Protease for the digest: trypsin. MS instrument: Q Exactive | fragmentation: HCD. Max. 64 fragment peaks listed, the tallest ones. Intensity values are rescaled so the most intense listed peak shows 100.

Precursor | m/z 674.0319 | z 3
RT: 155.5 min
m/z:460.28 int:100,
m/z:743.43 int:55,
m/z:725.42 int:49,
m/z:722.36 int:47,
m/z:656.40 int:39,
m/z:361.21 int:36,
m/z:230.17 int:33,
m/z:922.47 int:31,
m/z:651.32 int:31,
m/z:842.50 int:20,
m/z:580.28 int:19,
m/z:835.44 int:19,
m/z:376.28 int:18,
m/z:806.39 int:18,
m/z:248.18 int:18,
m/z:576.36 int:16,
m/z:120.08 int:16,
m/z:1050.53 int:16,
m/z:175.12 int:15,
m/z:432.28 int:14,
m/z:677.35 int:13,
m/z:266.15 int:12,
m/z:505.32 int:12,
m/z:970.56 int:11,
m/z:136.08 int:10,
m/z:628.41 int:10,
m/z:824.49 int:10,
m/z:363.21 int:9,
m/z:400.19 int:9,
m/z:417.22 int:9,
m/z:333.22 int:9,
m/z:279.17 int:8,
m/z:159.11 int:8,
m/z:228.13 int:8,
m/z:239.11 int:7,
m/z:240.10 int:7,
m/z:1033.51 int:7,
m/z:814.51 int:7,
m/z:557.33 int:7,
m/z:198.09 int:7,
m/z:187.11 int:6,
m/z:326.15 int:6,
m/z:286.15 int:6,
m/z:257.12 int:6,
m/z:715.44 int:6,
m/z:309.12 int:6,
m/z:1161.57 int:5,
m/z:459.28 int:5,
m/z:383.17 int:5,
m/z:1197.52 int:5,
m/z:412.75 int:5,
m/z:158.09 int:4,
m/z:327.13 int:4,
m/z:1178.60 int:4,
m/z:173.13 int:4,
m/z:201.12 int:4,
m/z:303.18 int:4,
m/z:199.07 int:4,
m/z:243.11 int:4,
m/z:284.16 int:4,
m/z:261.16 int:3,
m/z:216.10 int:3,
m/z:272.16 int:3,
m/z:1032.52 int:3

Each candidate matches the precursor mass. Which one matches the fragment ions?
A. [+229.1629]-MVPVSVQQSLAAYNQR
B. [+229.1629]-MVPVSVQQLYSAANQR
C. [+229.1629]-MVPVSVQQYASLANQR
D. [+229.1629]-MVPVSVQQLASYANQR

Selected: A, [+229.1629]-MVPVSVQQSLAAYNQR. Matched b and y fragment ions: 17 for A, 13 for B, 13 for C and 14 for D.

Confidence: 0.99
Explained peaks:
460.28 → b2+
743.43 → b5+
725.42 → b5-H2O+
722.36 → y6+
656.40 → b4+
361.21 → b1+
230.17 → cleaved tag
922.47 → y8+
651.32 → y5+
842.50 → b6+
580.28 → y4+
835.44 → y7+
1050.53 → y9+
175.12 → y1+
432.28 → a2+
266.15 → int(PVS-H2O)
970.56 → b7+
136.08 → immonium Y
628.41 → a4+
824.49 → b6-H2O+
400.19 → y3-NH3+
417.22 → y3+
333.22 → a1+
159.11 → int(VS-CO)
228.13 → int(VQ)
1033.51 → y9-NH3+
814.51 → a6+
557.33 → b3+
198.09 → int(QS-H2O)
187.11 → int(VS)
286.15 → y2-NH3+
257.12 → int(QQ)
715.44 → a5+
1161.57 → y10-NH3+
158.09 → y1-NH3+
1178.60 → y10+
173.13 → int(SL-CO)
201.12 → int(SL)
303.18 → y2+
243.11 → int(NQ)
284.16 → int(PVS)
216.10 → int(QS)
272.16 → int(SLA)
1032.52 → y9-H2O+